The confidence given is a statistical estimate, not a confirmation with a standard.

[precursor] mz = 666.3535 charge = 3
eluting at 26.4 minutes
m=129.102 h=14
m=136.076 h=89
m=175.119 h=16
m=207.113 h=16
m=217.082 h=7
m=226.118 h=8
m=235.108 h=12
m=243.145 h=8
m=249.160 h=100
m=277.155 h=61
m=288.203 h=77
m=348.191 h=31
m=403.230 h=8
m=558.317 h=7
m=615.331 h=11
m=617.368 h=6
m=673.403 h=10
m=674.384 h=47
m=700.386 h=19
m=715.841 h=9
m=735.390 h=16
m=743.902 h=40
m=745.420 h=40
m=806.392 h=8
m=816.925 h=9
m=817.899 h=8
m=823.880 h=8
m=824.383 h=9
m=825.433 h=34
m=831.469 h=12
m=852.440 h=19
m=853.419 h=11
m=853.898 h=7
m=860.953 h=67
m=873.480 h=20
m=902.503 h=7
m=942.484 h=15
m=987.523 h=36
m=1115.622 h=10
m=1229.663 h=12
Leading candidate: LYAYSGLNKNQAGTLDLR
Match probability: 0.99
Mods: none
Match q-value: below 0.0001
Protein: alpha-L-fucosidase (Amuc_0010, B2UL68)
Position in protein: 313-330
Peak annotations: [(136.076, "Y immonium"), (175.119, "y1"), (207.113, "int. YA-CO"), (235.108, "int. YA"), (243.145, "int. NK"), (249.160, "a2"), (277.155, "b2"), (288.203, "y2"), (348.191, "b3"), (403.230, "y3"), (558.317, "y10++"), (615.331, "y11++"), (674.384, "y6"), (700.386, "y13++"), (735.390, "y14-NH3++"), (743.902, "y14++"), (745.420, "y7"), (816.925, "y15-NH3++"), (825.433, "y15++"), (852.440, "y16-NH3++"), (860.953, "y16++"), (873.480, "y8"), (942.484, "y17++"), (987.523, "y9"), (1115.622, "y10"), (1229.663, "y11")]

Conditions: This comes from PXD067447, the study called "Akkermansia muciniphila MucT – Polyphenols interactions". The sample is from Akkermansia muciniphila ATCC BAA-835. Sample details: strain: MucT (ATCC BAA-835); material: cells; medium: basal medium; treatment: vehicle control; time: 21 h. The protease here was trypsin. Spectra from Orbitrap Exploris 480, fragmentation method HCD.